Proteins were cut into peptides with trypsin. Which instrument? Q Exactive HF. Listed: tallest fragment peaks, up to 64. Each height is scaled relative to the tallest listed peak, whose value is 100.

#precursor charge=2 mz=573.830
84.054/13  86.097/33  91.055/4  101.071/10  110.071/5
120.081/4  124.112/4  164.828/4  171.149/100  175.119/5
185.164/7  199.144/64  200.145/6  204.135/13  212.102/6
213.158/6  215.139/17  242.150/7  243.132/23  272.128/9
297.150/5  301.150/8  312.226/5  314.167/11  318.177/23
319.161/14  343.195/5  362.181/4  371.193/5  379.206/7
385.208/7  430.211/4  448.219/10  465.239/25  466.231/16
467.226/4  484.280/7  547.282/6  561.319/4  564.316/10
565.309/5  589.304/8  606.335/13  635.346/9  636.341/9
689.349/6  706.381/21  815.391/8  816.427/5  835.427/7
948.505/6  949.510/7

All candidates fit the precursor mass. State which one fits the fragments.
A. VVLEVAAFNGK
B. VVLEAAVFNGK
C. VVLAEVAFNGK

Candidate B. Matched b and y fragment ions: 8 for A, 10 for B and 8 for C.

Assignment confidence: confident, 99%
Fragment annotation: 86.10 Imm-L/I, 120.08 Imm-F, 171.15 a2, 185.16 int. VL-CO, 199.14 b2, 200.15 b2 M+1, 204.14 y2, 213.16 int. VL, 215.14 int. LE-CO, 242.15 int. AAV, 243.13 int. LE, 301.15 y3-NH3, 312.23 b3, 314.17 int. LEA, 318.18 y3, 371.19 int. EAAV, 385.21 int. LEAA, 448.22 y4-NH3, 465.24 y4, 547.28 y5-NH3, 564.32 y5, 565.31 prec-NH3++, 635.35 y6, 689.35 y7-NH3, 706.38 y7, 835.43 y8, 948.51 y9, 949.51 y9 M+1